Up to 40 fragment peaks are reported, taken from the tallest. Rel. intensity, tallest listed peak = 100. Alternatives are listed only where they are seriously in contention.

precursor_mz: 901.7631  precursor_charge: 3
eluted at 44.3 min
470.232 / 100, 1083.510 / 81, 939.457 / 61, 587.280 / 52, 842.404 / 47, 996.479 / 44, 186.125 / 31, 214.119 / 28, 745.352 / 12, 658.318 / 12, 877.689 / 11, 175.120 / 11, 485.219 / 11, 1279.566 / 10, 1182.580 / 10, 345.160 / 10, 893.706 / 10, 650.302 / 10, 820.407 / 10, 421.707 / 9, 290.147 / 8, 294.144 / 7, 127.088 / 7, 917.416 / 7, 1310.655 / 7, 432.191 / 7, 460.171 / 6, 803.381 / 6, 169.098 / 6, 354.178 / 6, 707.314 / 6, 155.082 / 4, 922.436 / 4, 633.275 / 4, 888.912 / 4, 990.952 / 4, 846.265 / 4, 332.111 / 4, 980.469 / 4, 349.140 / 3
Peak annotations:
- 175.120: y1+ +R
- 290.147: y2+ +D
- 587.280: y5+ +PAE
- 294.144: y5++
- 658.318: y6+ +A
- 842.404: y8+ +PS
- 421.707: y8++
- 939.457: y9+ +P
- 470.232: y9++
- 996.479: y10+ +G
- 1083.510: y11+ +S
- 1182.580: y12+ +V
- 922.436: y9-NH3+
- 127.088: int GP-CO
- 155.082: int GP
- 169.098: int AP
- 186.125: int NV-CO
- 214.119: int NV
- 332.111: int TDD
- 345.160: int NVM
- 432.191: int NVMS
- 460.171: int TDDQ
Peptide call: NKNVMSAFGLTDDQVSGPPSAPAEDR (confidence 90%)
Mods: none | Monoisotopic mass: 2702.2606 Da | Error: +2.5 ppm | Intensity explained: 81% | Protein: Protein TFG (TFG, Q92734) | Location: 178-203 | Species: Homo sapiens | Precursor neutral mass: 2702.267 Da

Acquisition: In terms of species, the sample is from Homo sapiens. Acquired with HCD fragmentation.